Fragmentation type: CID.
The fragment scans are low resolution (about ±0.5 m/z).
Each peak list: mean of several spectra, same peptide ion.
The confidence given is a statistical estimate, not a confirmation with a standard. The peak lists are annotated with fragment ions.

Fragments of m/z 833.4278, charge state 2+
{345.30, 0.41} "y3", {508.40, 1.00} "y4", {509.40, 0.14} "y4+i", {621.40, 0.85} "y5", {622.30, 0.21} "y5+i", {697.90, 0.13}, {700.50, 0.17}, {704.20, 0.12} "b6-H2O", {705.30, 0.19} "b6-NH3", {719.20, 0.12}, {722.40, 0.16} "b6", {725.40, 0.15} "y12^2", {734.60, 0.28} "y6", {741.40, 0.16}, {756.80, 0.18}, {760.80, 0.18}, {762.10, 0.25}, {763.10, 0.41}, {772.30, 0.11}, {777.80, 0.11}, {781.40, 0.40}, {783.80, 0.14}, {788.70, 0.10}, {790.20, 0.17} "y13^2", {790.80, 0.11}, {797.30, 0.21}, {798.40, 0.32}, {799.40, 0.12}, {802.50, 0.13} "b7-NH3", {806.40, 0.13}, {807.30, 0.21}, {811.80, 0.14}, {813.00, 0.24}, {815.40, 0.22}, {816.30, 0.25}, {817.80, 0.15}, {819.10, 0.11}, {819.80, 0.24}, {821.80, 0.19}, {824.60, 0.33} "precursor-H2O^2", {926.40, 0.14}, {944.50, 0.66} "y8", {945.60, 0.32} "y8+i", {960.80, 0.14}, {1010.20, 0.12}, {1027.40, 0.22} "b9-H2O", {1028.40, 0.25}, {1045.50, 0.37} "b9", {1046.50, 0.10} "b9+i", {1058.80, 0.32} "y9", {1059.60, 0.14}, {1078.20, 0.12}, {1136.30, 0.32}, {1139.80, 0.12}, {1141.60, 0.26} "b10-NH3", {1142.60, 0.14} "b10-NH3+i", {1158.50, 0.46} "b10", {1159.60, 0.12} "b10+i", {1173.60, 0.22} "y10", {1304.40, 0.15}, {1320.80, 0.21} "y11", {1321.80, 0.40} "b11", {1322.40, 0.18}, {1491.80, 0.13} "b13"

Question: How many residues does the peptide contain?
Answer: Its length is 14 residues.

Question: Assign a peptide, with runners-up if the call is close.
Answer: {"SEEFDNPLLLYGIR": "99%"}

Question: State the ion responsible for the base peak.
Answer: Assignment for m/z 508.40: y4, i.e. the last 4 residues (YGIR), charge 1+.

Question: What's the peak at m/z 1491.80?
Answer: Ion b13 is the peak at m/z 1491.80: the first 13 residues (SEEFDNPLLLYGI), charge 1+.

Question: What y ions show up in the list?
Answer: y3, y4, y5, y6, y8, y9, y10, y11, y12 and y13.